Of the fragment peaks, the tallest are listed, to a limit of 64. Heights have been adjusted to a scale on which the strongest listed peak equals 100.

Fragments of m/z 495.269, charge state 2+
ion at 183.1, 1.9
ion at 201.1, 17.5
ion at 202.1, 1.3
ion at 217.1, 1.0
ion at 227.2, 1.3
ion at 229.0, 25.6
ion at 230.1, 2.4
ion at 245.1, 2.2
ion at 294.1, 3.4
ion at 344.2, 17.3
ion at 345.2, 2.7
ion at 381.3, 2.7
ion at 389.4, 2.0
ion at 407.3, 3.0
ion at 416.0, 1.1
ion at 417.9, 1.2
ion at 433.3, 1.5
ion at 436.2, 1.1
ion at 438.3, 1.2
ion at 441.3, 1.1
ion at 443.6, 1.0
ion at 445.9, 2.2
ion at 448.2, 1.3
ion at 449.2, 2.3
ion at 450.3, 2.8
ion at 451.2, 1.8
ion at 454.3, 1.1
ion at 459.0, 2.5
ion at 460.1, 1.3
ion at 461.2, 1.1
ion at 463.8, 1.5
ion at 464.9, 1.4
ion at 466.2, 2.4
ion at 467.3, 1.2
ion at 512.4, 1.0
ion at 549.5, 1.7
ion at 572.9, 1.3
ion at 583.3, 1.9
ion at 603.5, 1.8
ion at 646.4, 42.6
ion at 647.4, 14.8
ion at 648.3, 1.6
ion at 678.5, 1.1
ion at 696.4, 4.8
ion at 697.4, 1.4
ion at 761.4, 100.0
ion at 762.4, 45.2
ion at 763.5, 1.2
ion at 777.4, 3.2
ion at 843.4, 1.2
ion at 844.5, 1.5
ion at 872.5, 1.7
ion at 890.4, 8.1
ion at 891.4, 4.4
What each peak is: 294.1 -> y2 +FK, 407.3 -> y3 +L, 646.4 -> y6 +PAA, 761.4 -> y7 +D, 381.3 -> y7(2+), 890.4 -> y8 +E, 445.9 -> y8(2+), 229.0 -> b2 +VE, 344.2 -> b3 +D, 696.4 -> b7, 389.4 -> y3-H2O, 201.1 -> a2, 647.4 -> y6 13C, 697.4 -> b7 13C, 762.4 -> y7 13C, 891.4 -> y8 13C
Peptide: VEDPAALFK
Reliability: very strong, 99%
PTMs: none
Elemental formula: C46H72N10O14
Calculated mass: 988.5229 Da
Share of listed intensity explained: 83%
Backbone bonds with an ion: 5 of 8
Order not shown by the fragments: P4-A6, F8-K9

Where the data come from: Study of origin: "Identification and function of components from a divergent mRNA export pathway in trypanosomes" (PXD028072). The sample is from Trypanosoma cruzi Dm28c. Sample conditions: strain: Dm28c; genotype: wild type. For digestion, trypsin was used. The mass spectrometer was LTQ Orbitrap XL ETD. Expect fragment mass errors of up to 0.5 m/z.